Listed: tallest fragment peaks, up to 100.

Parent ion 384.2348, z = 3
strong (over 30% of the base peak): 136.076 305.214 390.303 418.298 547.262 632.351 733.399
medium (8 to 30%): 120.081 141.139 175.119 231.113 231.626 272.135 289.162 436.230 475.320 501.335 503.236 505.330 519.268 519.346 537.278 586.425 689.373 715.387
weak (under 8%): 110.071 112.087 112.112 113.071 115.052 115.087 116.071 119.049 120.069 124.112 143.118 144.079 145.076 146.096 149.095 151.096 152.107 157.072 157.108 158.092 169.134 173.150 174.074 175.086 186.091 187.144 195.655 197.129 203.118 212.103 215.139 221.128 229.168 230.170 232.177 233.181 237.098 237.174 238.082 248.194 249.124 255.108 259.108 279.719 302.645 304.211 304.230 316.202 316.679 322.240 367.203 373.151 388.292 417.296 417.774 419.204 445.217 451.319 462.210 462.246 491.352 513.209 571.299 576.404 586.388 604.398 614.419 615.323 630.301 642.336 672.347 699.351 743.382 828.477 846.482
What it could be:
#1 (tmtpro)-LTLT(-h2o)FNR - medium, 70%
#2 anything else - very low, 30%
Measured neutral mass: 1149.683 Da
Peak annotations: imm R-17 112.087; imm F 120.081; y1-18 157.108; y1-17 158.092; int. LT(-h2o)-28 169.134; y1 175.119; int. TL-28 187.144; int. LT(-h2o) 197.129; int. T(-h2o)F-28 203.118; int. TL 215.139; int. T(-h2o)F 231.113; y2-17 272.135; y2 289.162; tag ion 305.214; y5^2 316.679; y6^2 367.203; a1 390.303; b1 418.298; y3-17 419.204; y3 436.230; a2 491.352; b2-18 501.335; y4 519.268; b2 519.346; b3-18 614.419; y5-17 615.323; y5 632.351; y6-18 715.387; y6 733.399

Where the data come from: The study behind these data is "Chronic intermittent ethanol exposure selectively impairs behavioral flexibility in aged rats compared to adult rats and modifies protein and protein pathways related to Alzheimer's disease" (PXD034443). Taxon: Rattus norvegicus. Sample conditions: material: hippocampus; time: young adult (8 weeks old at start); tmt mix: ethanol gavage and water gavage rats; fraction: 18. The proteins were cleaved with trypsin. Instrument | Q Exactive HF.